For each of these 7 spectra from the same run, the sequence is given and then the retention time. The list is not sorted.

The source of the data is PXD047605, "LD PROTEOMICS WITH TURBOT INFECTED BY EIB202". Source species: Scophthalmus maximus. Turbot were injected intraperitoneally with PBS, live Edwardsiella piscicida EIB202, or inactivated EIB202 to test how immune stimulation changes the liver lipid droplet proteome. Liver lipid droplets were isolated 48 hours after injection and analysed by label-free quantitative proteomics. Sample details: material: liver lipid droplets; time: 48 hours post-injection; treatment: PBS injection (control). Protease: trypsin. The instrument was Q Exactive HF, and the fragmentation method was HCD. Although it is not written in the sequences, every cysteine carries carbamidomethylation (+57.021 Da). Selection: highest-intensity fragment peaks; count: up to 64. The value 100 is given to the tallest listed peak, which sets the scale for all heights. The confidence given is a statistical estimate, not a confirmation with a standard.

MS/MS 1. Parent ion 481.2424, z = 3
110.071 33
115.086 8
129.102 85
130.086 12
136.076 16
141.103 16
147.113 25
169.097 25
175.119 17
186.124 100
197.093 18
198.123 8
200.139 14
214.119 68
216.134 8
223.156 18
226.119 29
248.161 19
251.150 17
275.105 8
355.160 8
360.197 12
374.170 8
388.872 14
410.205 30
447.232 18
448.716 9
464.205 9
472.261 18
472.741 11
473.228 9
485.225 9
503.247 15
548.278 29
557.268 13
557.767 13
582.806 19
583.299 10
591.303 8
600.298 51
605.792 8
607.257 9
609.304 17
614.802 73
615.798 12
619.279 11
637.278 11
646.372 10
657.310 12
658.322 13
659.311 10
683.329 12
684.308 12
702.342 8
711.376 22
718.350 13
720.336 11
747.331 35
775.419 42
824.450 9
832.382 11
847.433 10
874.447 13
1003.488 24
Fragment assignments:
147.113  y1+
248.161  y2+
619.279  y5+
718.350  y6+
874.447  y8+
1003.488  y9+
614.802  y11++
410.205  y11+++
214.119  b2+
129.102  y1-H2O+
130.086  y1-NH3+
557.268  y10-H2O++
557.767  y10-NH3++
582.806  y11-CH4SO++
605.792  y11-H2O++
197.093  b2-NH3+
186.124  a2+
355.160  int. PQE
110.071  Imm-H
Putative peptide: VNPQEGVVM[Oxidation]HSTK (confidence 0.99)
Eluted at 5.6 min

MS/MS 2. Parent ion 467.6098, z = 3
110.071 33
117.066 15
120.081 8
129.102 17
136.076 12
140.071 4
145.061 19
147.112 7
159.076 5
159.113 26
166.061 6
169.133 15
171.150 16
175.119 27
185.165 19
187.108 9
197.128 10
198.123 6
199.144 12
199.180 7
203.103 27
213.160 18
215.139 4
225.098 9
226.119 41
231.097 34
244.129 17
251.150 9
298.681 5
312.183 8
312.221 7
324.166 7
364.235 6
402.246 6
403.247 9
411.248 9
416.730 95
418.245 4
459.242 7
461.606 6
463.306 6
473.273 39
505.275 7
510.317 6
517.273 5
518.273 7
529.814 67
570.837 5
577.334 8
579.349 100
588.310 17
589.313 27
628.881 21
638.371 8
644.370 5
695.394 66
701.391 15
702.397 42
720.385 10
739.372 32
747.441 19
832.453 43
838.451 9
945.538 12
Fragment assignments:
175.119  y1+
411.248  y3+
510.317  y4+
638.371  y5+
695.394  y6+
832.453  y7+
416.730  y7++
945.538  y8+
473.273  y8++
529.814  y9++
579.349  y10++
628.881  y11++
145.061  b2+
244.129  b3+
570.837  y10-NH3++
226.119  b3-H2O+
117.066  a2+
461.606  prec-H2O+++
159.113  int. SV-CO
171.150  int. VV-CO
185.165  int. VL-CO
187.108  int. SV
199.144  int. VV
213.160  int. VL
251.150  int. IH
364.235  int. LIH
463.306  int. VLIH
110.071  Imm-H
Putative peptide: GSVVLIHGQVVHR (confidence 0.99)
Another precursor seems to contribute: TEIADLNR [z=2] - b2+ 231.097, y3+ 402.246, y4+ 517.273, y5+ 588.310, y6+ 701.391
Eluted at 13.7 min

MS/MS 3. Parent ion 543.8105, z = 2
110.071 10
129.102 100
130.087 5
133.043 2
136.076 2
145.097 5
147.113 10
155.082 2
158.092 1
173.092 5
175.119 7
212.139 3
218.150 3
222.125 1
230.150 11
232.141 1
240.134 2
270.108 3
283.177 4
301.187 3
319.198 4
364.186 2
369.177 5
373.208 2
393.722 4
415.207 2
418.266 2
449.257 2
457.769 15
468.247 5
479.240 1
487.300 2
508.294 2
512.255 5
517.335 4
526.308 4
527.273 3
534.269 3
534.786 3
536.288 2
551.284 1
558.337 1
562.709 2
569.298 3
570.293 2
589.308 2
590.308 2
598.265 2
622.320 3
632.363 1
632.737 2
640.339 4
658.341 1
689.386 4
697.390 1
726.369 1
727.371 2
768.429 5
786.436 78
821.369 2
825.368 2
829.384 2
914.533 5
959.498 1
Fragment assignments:
147.113  y1+
218.150  y2+
319.198  y3+
418.266  y4+
517.335  y5+
632.363  y6+
689.386  y7+
786.436  y8+
393.722  y8++
914.533  y9+
457.769  y9++
508.294  y10++
173.092  b2+
301.187  b3+
570.293  b6+
768.429  b8+
129.102  y1-H2O+
130.087  y1-NH3+
449.257  y9-NH3++
155.082  b2-H2O+
283.177  b3-H2O+
145.097  a2+
212.139  int. TK-H2O
230.150  int. TK
270.108  int. PGD
369.177  int. PGDV
468.247  int. PGDVV
569.298  int. PGDVVT
Putative peptide: ATKPGDVVTAK (confidence 0.99)
Eluted at 5.6 min

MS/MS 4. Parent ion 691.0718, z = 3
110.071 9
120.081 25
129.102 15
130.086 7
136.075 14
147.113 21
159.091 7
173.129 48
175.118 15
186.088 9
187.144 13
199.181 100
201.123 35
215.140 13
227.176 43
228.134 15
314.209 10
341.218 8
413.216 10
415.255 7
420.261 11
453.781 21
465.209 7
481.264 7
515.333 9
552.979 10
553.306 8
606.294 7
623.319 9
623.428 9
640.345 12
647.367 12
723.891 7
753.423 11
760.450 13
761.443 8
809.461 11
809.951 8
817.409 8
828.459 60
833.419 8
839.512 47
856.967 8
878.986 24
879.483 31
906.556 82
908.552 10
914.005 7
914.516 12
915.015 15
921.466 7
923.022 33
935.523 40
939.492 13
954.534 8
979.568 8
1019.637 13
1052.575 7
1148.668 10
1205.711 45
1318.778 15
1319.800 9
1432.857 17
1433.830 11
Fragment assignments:
147.113  y1+
187.144  y3++
623.428  y5+
906.556  y7+
453.781  y7++
1019.637  y8+
1148.668  y9+
1205.711  y10+
1318.778  y11+
809.461  y14++
923.022  y17++
979.568  y18++
227.176  b2+
341.218  b4+
753.423  b8+
1052.575  b11+
129.102  y1-H2O+
130.086  y1-NH3+
914.005  y17-H2O++
914.516  y17-NH3++
954.534  b18-NH3++
199.181  a2+
186.088  int. NA
228.134  int. LN
413.216  int. LNAN
647.367  int. PWHLL
760.450  int. PWHLLI
110.071  Imm-H
159.091  Imm-W
915.015  y17-NH3++ iso1
Putative peptide: ILGGLNANLGEIPWHLLIK (confidence 0.99)
Eluted at 80.0 min

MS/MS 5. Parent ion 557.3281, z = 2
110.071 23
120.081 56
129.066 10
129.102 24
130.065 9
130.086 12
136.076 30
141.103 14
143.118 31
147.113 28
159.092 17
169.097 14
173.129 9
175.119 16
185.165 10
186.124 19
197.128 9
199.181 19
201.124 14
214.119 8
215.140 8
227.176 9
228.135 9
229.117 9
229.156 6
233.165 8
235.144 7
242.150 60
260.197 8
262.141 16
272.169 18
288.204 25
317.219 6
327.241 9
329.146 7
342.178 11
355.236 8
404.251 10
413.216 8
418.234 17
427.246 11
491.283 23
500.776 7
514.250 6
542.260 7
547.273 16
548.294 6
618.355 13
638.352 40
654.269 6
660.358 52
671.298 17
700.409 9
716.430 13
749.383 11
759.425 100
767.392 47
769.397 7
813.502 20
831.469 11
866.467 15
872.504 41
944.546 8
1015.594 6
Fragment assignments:
147.113  y1+
262.141  y2+
418.234  y4+
547.273  y5+
660.358  y6+
759.425  y7+
872.504  y8+
129.066  b2+
242.150  b3+
355.236  b4+
129.102  y1-H2O+
130.086  y1-NH3+
327.241  a4+
Putative peptide: GALIVLEGVDK (confidence 0.99)
Another precursor seems to contribute: NVQAEEMVEFSSGLK [z=3] - b2+ 214.119, y2+ 260.197, y3+ 317.219, b3+ 342.178, y4+ 404.251, b4+ 413.216, y5+ 491.283, b5+ 542.260, y6+ 638.352, b6+ 671.298, y7+ 767.392, y8+ 866.467
Eluted at 46.9 min

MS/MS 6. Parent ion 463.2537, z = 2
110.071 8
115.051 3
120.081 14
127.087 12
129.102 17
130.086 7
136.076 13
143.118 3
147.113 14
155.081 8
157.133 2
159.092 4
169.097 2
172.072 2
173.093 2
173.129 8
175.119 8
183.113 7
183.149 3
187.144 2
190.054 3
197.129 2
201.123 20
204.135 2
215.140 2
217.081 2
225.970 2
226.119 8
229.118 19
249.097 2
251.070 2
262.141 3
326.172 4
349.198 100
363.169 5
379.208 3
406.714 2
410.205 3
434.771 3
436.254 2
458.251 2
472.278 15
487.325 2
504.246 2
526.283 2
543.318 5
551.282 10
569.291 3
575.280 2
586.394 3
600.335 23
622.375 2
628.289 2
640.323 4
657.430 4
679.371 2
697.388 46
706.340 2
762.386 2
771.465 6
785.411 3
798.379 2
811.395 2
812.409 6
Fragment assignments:
147.113  y1+
262.141  y2+
472.278  y4+
543.318  y5+
600.335  y6+
697.388  y7+
349.198  y7++
812.409  y8+
406.714  y8++
229.118  b2+
326.172  b3+
551.282  b6+
129.102  y1-H2O+
130.086  y1-NH3+
526.283  y5-NH3+
679.371  y7-H2O+
201.123  a2+
127.087  int. PG-CO
155.081  int. PG
169.097  int. AP
226.119  int. PGA
436.254  int. PGAPL
Putative peptide: IDPGAPLDK (confidence 0.99)
Eluted at 17.3 min

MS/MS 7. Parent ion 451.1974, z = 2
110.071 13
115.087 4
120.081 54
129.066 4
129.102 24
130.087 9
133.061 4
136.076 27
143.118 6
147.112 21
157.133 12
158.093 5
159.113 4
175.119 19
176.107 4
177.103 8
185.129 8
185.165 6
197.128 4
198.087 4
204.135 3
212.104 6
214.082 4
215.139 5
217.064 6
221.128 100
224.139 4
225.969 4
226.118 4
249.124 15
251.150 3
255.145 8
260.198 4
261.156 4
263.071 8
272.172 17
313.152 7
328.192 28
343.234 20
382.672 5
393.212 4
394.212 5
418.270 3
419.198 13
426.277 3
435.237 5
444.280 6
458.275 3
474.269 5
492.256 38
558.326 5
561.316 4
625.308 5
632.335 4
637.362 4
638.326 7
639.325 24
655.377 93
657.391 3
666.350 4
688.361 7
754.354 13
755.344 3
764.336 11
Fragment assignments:
175.119  y1+
272.172  y2+
435.237  y3+
492.256  y4+
639.325  y5+
754.354  y6+
263.071  b2+
158.093  y1-NH3+
255.145  y2-NH3+
419.198  prec-CH4SO++
120.081  Imm-F
136.076  Imm-Y
Putative peptide: M[Oxidation]DFGYPR (confidence 0.99)
Eluted at 15.9 min